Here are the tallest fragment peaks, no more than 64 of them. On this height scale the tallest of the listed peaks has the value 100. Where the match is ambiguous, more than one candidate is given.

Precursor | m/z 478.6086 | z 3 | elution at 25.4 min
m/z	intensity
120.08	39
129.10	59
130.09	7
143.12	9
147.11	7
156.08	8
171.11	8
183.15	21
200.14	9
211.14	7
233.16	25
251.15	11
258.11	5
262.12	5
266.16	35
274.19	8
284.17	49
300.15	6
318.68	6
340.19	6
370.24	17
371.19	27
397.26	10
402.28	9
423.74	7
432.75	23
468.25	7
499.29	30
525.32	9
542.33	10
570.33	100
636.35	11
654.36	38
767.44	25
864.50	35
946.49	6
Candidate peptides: {"KAGLEAPLEQIHK": "99%"}
Modifications: none | Molecular formula: C64H108N18O19 | Theoretical neutral mass: 1432.8038 Da | Error: +0.1 ppm | Share of listed intensity explained: 91% | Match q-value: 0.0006 | Residues the ladder does not order: K1-A2, G3-L4
Peak assignments: b3-H2O 2+ 120.08, y1-H2O 129.10, y1-NH3 130.09, internal GL-CO 143.12, y1 147.11, internal GL 171.11, internal PL-CO 183.15, b2 200.14, internal PL 211.14, internal IH 251.15, internal EQ 258.11, y2-H2O 266.16, y2 284.17, internal GLE 300.15, y5-H2O 2+ 318.68, internal PLE 340.19, b4 370.24, internal LEQ 371.19, y3 397.26, y7-H2O 2+ 423.74, y7 2+ 432.75, internal PLEQ 468.25, b5 499.29, y4 525.32, a6 542.33, b6 570.33, y5-H2O 636.35, y5 654.36, y6 767.44, y7 864.50

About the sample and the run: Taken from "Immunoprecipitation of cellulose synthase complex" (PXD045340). Taxonomy: Arabidopsis thaliana. The digesting enzyme was trypsin. The instrument in this experiment was Q Exactive; ions were fragmented by HCD.